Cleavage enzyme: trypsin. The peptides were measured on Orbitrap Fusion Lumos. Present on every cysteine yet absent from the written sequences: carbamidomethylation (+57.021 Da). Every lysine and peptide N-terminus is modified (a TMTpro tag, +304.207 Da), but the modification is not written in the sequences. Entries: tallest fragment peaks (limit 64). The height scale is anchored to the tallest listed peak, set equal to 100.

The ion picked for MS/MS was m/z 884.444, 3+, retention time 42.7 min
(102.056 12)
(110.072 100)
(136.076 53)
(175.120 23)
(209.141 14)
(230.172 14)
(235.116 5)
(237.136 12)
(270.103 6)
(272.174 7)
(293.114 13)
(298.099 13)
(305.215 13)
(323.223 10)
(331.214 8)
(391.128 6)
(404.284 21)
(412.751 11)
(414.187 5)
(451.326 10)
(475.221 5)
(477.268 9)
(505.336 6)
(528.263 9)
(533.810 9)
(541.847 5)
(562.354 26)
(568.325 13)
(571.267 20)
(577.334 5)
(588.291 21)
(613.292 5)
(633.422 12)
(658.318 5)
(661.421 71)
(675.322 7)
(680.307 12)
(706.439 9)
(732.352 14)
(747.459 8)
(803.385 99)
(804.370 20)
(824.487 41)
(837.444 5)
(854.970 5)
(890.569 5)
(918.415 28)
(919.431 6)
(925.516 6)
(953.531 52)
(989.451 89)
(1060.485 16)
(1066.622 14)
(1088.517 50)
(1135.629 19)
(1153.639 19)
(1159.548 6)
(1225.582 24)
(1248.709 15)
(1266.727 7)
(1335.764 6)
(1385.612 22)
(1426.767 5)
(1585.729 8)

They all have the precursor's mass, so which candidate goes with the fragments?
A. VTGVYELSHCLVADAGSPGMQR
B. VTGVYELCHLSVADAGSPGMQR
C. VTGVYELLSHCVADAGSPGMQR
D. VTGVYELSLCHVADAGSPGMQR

The answer is D. b and y ions matched to peaks: 17 for A, 16 for B, 18 for C and 22 for D.

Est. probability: 0.90
Fragment annotation: 102.056 = E immonium, 110.072 = H immonium, 136.076 = Y immonium, 175.120 = y1, 209.141 = internal-HV-CO, 237.136 = internal-HV, 270.103 = internal-CH-CO, 293.114 = internal-YE, 298.099 = internal-CH, 305.215 = cleaved tag, 404.284 = b1, 505.336 = b2, 562.354 = b3, 571.267 = y5-NH3, 588.291 = y5, 613.292 = y12++, 661.421 = b4, 675.322 = y6, 732.352 = y7, 803.385 = y8, 824.487 = b5, 918.415 = y9, 953.531 = b6, 989.451 = y10, 1066.622 = b7, 1088.517 = y11, 1135.629 = b8-H2O, 1153.639 = b8, 1225.582 = y12, 1248.709 = b9-H2O, 1266.727 = b9, 1385.612 = y13, 1426.767 = b10, 1585.729 = y15